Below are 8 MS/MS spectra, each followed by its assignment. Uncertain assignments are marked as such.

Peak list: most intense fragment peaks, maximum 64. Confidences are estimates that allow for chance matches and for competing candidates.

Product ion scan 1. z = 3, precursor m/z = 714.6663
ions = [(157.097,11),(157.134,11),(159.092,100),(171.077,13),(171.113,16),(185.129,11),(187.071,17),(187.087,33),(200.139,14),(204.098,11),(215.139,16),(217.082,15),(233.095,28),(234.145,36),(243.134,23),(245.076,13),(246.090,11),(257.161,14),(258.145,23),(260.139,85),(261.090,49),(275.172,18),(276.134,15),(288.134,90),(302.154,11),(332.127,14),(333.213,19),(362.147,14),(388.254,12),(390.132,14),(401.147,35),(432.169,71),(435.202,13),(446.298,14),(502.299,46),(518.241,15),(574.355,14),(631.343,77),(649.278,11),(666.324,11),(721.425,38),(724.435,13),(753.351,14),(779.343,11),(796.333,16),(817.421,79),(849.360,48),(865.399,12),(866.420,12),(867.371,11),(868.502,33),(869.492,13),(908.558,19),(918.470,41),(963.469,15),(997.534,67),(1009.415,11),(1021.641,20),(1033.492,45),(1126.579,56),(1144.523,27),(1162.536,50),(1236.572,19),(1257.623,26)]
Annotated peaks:
m/z 275.172: y2 +QK
m/z 388.254: y3 +L
m/z 502.299: y4 +N
m/z 631.343: y5 +E
m/z 817.421: y6 +W
m/z 918.470: y7 +T
m/z 1033.492: y8 +D
m/z 1162.536: y9 +E
m/z 288.134: b2 +TW
m/z 435.202: b3 +F
m/z 796.333: b6 +TME
m/z 867.371: b7 +A
m/z 257.161: y2-H2O
m/z 258.145: y2-NH3
m/z 1144.523: y9-H2O
m/z 518.241: b4-H2O
m/z 649.278: b5-H2O
m/z 849.360: b7-H2O
m/z 260.139: a2
m/z 157.134: AL-CO internal
m/z 185.129: AL internal
m/z 215.139: LE-CO internal
m/z 217.082: DT internal
m/z 233.095: TM internal
m/z 243.134: LE internal
m/z 245.076: ED internal
m/z 261.090: ME internal
m/z 332.127: MEA internal
m/z 159.092: W immonium
Putative peptide: TWFTMEALEDTWENLQK
Confidence in the match: very high, 99%
Modified residues: none; Source protein: EF-hand domain-containing protein (NEMVEDRAFT_v1g153193, A8DV03); Protein's organism: Nematostella vectensis; Cleavage: one end was not made by the enzyme

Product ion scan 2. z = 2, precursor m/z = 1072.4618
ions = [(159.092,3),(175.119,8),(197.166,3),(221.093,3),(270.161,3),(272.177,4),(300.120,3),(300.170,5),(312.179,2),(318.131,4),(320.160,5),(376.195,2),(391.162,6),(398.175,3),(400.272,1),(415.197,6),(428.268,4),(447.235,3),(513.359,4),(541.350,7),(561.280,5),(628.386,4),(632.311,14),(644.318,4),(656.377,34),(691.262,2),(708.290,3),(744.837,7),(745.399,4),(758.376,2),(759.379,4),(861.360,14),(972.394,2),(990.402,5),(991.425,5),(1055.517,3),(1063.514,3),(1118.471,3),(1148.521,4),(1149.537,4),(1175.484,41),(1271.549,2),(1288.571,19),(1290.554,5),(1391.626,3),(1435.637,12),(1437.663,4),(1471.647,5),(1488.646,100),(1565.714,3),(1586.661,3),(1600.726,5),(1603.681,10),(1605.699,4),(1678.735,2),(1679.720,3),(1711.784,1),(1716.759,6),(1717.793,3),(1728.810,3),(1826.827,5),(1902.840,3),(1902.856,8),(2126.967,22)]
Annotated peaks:
m/z 175.119: y1 +R
m/z 312.179: y2 +H
m/z 644.318: y6
m/z 861.360: y8 +GC[+57.0215]
m/z 990.402: y9 +E
m/z 1118.471: y10 +Q
m/z 1175.484: y11 +G
m/z 1288.571: y12 +L
m/z 1435.637: y13 +F
m/z 1678.735: y15 +NE
m/z 318.131: b3 +TTD
m/z 708.290: b6 +FNE
m/z 1586.661: b14
m/z 972.394: y9-H2O
m/z 1271.549: y12-NH3
m/z 300.120: b3-H2O
m/z 691.262: b6-NH3
m/z 391.162: FNE internal
Putative peptide: TTDFNEFLGQEGC[+57.0215]SSGTHR as its M+1 isotope
Confidence in the match: very high, 99%
Modified residues: carbamidomethylation on C13; Source protein: Cysteine and histidine-rich domain-containing protein 1 (NEMVEDRAFT_v1g102256, A7S2K5); Protein's organism: Nematostella vectensis

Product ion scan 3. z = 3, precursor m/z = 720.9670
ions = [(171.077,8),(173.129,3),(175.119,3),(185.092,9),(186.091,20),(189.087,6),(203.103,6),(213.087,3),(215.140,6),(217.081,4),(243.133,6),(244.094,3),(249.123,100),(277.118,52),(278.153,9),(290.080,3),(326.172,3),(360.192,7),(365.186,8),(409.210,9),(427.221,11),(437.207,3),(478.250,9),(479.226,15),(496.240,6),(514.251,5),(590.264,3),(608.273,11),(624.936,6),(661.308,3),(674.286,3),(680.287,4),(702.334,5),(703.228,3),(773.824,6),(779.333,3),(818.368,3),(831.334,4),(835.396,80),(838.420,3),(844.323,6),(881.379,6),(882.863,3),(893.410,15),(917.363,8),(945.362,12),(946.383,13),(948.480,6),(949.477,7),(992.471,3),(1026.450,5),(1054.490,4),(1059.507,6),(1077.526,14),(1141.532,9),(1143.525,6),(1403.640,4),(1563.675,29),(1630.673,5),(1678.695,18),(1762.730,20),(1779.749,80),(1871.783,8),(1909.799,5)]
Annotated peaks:
m/z 175.119: y1 +R
m/z 661.308: y5
m/z 1026.450: y8 +FM[+15.9949]A
m/z 779.333: y14++
m/z 290.080: b2 +EC[+57.0215]
Putative peptide: EC[+57.0215]PSESC[+57.0215]GAGVFM[+15.9949]ASHFDR as its M+1 isotope
Confidence in the match: low, 60%

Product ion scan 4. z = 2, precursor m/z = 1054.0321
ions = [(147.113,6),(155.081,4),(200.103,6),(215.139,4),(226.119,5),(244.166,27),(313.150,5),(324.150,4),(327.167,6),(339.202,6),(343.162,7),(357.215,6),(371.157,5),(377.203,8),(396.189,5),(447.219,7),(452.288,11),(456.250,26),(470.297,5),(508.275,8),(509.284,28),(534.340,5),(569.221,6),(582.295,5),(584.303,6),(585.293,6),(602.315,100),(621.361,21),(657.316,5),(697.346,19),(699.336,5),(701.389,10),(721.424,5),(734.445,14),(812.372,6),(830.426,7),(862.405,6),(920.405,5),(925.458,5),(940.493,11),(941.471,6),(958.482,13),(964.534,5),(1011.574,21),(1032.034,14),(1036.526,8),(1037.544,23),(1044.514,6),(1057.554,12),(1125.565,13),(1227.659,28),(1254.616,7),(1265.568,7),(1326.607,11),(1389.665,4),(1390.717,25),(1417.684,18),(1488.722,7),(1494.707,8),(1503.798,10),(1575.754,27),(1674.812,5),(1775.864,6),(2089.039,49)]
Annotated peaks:
m/z 147.113: y1 +K
m/z 377.203: y3 +TE
m/z 602.315: y5 +PQ
m/z 701.389: y6 +V
m/z 830.426: y7 +E
m/z 958.482: y8 +Q
m/z 1057.554: y9 +V
m/z 1227.659: y11 +GL
m/z 1390.717: y12 +Y
m/z 1503.798: y13 +L
m/z 200.103: b2 +QA
m/z 584.303: y5-H2O
m/z 585.293: y5-NH3
m/z 371.157: b4-NH3
m/z 699.336: b7-H2O
m/z 920.405: b9-NH3
m/z 1389.665: b13-NH3
m/z 1488.722: b14-NH3
m/z 327.167: PQT internal
Putative peptide: QASTSELYGLVQEVPQTEK
Confidence in the match: very high, 99%
Modified residues: none; Source protein: GDP-mannose 4,6-dehydratase (NEMVEDRAFT_v1g248392, A7T0R9); Protein's organism: Nematostella vectensis; Cleavage: one end was not made by the enzyme

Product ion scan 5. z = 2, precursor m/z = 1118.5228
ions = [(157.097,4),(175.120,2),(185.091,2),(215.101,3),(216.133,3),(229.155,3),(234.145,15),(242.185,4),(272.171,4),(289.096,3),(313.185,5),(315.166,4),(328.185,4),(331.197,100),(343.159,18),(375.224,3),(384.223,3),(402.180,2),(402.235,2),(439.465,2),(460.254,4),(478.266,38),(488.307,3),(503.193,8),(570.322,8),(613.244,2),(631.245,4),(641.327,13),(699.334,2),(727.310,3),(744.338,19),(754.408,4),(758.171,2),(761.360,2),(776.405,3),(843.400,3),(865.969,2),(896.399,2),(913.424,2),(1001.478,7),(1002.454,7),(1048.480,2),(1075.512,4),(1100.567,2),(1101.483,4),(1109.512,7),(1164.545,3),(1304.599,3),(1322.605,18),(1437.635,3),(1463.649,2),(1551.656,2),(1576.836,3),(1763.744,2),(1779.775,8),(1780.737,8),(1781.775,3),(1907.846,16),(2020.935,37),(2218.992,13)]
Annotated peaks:
m/z 234.145: y2 +SK
m/z 331.197: y3 +P
m/z 478.266: y4 +F
m/z 641.327: y5 +Y
m/z 754.408: y6 +I
m/z 1001.478: y8 +SC[+57.0215]
m/z 1164.545: y9 +Y
m/z 1322.605: y11 +GT
m/z 1437.635: y12 +D
m/z 1551.656: y13 +N
m/z 1779.775: y15 +NN
m/z 1907.846: y16 +K
m/z 2020.935: y17 +I
m/z 215.101: b2 +VD
m/z 328.185: b3 +I
m/z 570.322: b5 +KN
m/z 913.424: b8 +NND
m/z 216.133: y2-H2O
m/z 313.185: y3-H2O
m/z 460.254: y4-H2O
m/z 1002.454: y17-NH3++
m/z 896.399: b8-NH3
m/z 1109.512: p-NH3++
m/z 157.097: PS-CO internal
m/z 185.091: PS internal
m/z 242.185: IK internal
Putative peptide: VDIKNNNDGTYSC[+57.0215]IYFPSK as its M+1 isotope
Confidence in the match: very high, 99%
Modified residues: carbamidomethylation on C13; Source protein: Calponin-homology (CH) domain-containing protein (NEMVEDRAFT_v1g239614, A7RNL3); Protein's organism: Nematostella vectensis

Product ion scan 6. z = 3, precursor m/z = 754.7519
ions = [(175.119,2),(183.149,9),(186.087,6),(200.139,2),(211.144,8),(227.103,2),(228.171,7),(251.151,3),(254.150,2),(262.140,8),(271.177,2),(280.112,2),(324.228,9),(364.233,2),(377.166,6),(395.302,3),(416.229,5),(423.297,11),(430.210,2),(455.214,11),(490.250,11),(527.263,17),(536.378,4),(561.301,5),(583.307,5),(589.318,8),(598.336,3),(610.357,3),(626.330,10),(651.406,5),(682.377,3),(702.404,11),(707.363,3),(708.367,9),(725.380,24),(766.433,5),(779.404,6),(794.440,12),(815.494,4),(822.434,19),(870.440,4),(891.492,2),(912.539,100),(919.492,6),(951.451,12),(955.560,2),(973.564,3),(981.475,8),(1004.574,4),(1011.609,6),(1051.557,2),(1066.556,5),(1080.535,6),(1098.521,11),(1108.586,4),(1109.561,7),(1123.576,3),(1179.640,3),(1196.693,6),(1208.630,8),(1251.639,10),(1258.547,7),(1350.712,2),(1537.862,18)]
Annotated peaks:
m/z 262.140: y2 +DK
m/z 377.166: y3 +D
m/z 490.250: y4 +I
m/z 589.318: y5 +V
m/z 702.404: y6 +L
m/z 815.494: y7 +L
m/z 912.539: y8 +P
m/z 1011.609: y9 +V
m/z 1196.693: y11 +GQ
m/z 1537.862: y14 +PPF
m/z 271.177: b2 +[+43.0058]-VK
m/z 610.357: b5 +PEL
m/z 725.380: b6 +D
m/z 822.434: b7 +P
m/z 919.492: b8 +P
m/z 1066.556: b9 +F
m/z 1123.576: b10 +G
m/z 1251.639: b11 +Q
m/z 1350.712: b12 +V
m/z 254.150: b2-NH3
m/z 794.440: a7
m/z 891.492: a8
m/z 183.149: PL-CO internal
m/z 186.087: GQ internal
m/z 211.144: PL internal
m/z 227.103: PE internal
m/z 324.228: PLL internal
m/z 423.297: VPLL internal
m/z 430.210: PFGQ internal
m/z 455.214: PELD internal
m/z 527.263: PPFGQ internal
m/z 536.378: PLLVI internal
m/z 626.330: PPFGQV internal
m/z 651.406: PLLVID internal
Putative peptide: [+43.0058]-VKPELDPPFGQVPLLVIDDK
Confidence in the match: moderate, 75%

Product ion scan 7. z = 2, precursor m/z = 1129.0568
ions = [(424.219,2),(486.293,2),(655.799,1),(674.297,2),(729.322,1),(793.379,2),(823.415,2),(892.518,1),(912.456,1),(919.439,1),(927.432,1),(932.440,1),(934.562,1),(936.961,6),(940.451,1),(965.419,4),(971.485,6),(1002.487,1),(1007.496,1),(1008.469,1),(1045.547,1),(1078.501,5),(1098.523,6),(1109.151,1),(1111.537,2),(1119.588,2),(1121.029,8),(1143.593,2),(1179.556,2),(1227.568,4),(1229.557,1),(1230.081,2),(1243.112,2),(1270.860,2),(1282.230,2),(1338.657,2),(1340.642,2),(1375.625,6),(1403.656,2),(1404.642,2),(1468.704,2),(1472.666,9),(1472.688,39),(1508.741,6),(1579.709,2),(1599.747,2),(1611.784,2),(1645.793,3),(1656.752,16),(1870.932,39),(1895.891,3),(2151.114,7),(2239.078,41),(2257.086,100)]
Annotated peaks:
m/z 793.379: y6
m/z 965.419: y8 +GD
m/z 1078.501: y9 +I
m/z 1338.657: y11 +FL
m/z 1508.741: y13 +GL
m/z 823.415: y14++ +H
m/z 1870.932: y17 +PGA
m/z 971.485: y18++ +A
m/z 919.439: b9
m/z 1611.784: b15
m/z 2257.086: p
Putative peptide: EWAPGAHGLFLIGDFNGWNR
Confidence in the match: moderate, 80%

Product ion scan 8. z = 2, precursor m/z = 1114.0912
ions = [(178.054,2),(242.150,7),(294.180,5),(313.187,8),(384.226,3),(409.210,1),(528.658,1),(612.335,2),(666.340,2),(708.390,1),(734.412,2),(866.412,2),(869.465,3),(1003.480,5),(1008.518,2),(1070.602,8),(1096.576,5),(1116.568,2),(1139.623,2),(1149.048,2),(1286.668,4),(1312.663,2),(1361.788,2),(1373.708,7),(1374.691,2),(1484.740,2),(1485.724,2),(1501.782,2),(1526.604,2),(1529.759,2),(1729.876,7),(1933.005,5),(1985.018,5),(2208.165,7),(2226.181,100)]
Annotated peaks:
m/z 294.180: y2 +FK
m/z 409.210: y3 +D
m/z 666.340: y5 +EK
m/z 866.412: y7 +AE
m/z 1003.480: y8 +H
m/z 1116.568: y9 +L
m/z 1286.668: y11 +GI
m/z 1373.708: y12 +S
m/z 1501.782: y13 +Q
m/z 1729.876: y15 +DL
m/z 1985.018: y18 +AAL
m/z 242.150: b2 +LQ
m/z 313.187: b3 +A
m/z 384.226: b4 +A
m/z 612.335: b6 +LD
m/z 1933.005: b18
m/z 1484.740: y13-NH3
m/z 708.390: b7-NH3
m/z 2226.181: p
Putative peptide: LQAALDLQSGILHAEEKDFK as its M+1 isotope
Confidence in the match: very high, 99%
Modified residues: none; Source protein: PCI domain-containing protein (NEMVEDRAFT_v1g219029, A7SXG5); Protein's organism: Nematostella vectensis

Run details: Sampled organism(s): Nematostella vectensis. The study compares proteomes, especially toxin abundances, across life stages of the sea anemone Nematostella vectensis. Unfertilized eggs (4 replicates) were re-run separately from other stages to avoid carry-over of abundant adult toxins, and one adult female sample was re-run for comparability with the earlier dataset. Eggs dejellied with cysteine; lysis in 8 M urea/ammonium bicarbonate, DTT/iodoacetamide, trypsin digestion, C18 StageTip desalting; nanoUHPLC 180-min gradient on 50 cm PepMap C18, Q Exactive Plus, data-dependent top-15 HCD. The protease here was trypsin. Where isotope peaks gave a fragment's charge, it was converted to its singly charged m/z.